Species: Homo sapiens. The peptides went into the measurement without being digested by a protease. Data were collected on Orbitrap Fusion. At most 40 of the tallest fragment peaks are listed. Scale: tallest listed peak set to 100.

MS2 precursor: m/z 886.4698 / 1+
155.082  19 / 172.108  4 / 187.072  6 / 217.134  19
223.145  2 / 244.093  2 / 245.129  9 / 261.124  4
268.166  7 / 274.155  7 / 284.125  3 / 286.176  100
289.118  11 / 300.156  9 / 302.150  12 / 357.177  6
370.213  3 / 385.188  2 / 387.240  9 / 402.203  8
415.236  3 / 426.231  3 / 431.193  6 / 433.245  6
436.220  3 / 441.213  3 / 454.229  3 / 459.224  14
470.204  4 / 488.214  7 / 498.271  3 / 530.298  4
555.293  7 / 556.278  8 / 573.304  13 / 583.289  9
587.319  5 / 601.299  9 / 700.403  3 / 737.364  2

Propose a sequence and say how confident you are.
GELGPFPGI
Estimated confidence: 99%
Other candidates: nothing close

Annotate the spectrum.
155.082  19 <internal GP> / 172.108  4 <none> / 187.072  6 <b2> / 217.134  19 <internal PF-CO>
223.145  2 <none> / 244.093  2 <none> / 245.129  9 <internal PF> / 261.124  4 <none>
268.166  7 <y3-H2O> / 274.155  7 <none> / 284.125  3 <none> / 286.176  100 <y3>
289.118  11 <none> / 300.156  9 <b3> / 302.150  12 <internal GPF> / 357.177  6 <b4>
370.213  3 <none> / 385.188  2 <none> / 387.240  9 <none> / 402.203  8 <none>
415.236  3 <y4-H2O> / 426.231  3 <none> / 431.193  6 <none> / 433.245  6 <y4>
436.220  3 <b5-H2O> / 441.213  3 <none> / 454.229  3 <b5> / 459.224  14 <none>
470.204  4 <none> / 488.214  7 <none> / 498.271  3 <none> / 530.298  4 <y5>
555.293  7 <none> / 556.278  8 <none> / 573.304  13 <a6> / 583.289  9 <b6-H2O>
587.319  5 <y6> / 601.299  9 <b6> / 700.403  3 <y7> / 737.364  2 <b8-H2O>

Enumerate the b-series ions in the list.
b2, b3, b4, b5 and b6.

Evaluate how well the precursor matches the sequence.
The expected m/z is 886.4669, making the error +3.3 ppm.

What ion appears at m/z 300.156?
m/z 300.156 is b3: the first 3 residues (GEL), charge 1+.

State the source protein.
Aldehyde dehydrogenase family 16 member A1 (ALDH16A1, Q8IZ83), residues 215 to 223.